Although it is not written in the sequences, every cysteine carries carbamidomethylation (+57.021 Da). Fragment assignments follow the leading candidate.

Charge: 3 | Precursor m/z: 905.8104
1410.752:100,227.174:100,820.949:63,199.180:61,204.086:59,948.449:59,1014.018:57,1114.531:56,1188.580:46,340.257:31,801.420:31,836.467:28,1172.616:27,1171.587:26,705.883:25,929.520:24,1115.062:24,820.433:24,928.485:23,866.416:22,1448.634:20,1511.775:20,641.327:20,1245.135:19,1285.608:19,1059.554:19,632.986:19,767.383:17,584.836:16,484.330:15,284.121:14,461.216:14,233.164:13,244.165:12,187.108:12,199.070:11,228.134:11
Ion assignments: {"a2": 199.18, "b2": 227.17, "b3": 340.26, "y13^2": 705.88, "y7": 801.42, "y16^2": 820.43, "y8": 929.52, "y22^2": 1114.53, "y13": 1410.75}
Leading candidate: LLLFSDGNSQGATPAAIEKAVQEAQR with an M+1 precursor
Confidence: 80%
Lower-ranked matches: LLLFSDGNSQ[Deamidated]GATPAAIEKAVQEAQR (5%)
Organism: Homo sapiens

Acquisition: Source organism: Homo sapiens. Recorded for this sample: material: urine; method: MStern blot, Q Exactive, 75 min gradient, DDA. The proteins were cleaved with trypsin. Ion dissociation was performed by HCD.